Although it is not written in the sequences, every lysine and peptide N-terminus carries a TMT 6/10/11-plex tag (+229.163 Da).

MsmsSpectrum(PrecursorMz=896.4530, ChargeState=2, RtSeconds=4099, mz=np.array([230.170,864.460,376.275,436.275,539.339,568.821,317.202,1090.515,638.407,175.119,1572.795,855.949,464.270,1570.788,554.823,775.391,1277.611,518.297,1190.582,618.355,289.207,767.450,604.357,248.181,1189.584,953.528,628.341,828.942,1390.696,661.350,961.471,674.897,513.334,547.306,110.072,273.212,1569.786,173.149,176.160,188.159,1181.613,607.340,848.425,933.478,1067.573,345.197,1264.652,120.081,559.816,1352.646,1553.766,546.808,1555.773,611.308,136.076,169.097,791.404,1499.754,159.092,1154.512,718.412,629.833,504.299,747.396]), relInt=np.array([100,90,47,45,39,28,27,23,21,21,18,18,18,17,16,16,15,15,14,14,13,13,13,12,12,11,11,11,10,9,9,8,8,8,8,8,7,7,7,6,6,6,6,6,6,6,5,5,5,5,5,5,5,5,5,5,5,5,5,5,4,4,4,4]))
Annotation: 120.081 is Imm-F; 136.076 is Imm-Y; 159.092 is Imm-W; 230.170 is cleaved tag; 289.207 is a1; 317.202 is b1; 376.275 is y1; 436.275 is a2; 464.270 is b2; 539.339 is y2; 547.306 is b3-CH4SO; 611.308 is b3; 638.407 is y3; 661.350 is b4-CH4SO; 767.450 is y4; 775.391 is b5-CH4SO; 864.460 is precursor-CH4SO^2; 953.528 is y5; 961.471 is b6-CH4SO; 1067.573 is y6; 1090.515 is b7-CH4SO; 1154.512 is b7; 1181.613 is y7; 1189.584 is b8-CH4SO; 1190.582 is b8-CH4SO 13C; 1264.652 is y8-CH4SO; 1352.646 is b9-CH4SO
Peptide: SFM(ox)NNWEVYK - 0.99
Mods: oxidation on M3 | Calculated mass: 1790.9067 Da | Precursor error: -8.5 ppm | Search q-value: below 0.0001 | Protein match: ATP-dependent 6-phosphofructokinase, muscle type (PFKM, Q867C9) | Species: Equus caballus | Neutral mass: 1790.891 Da

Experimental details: The origin of the sample is Equus caballus. The sample: strain: Warmblood; material: gluteus medius muscle; mixed groups: myofibrillar myopathy and control horses in one TMT10 set; extract: RIPA buffer protein extract, tryptic peptides. Proteins were digested with trypsin. These spectra were measured on Q Exactive HF.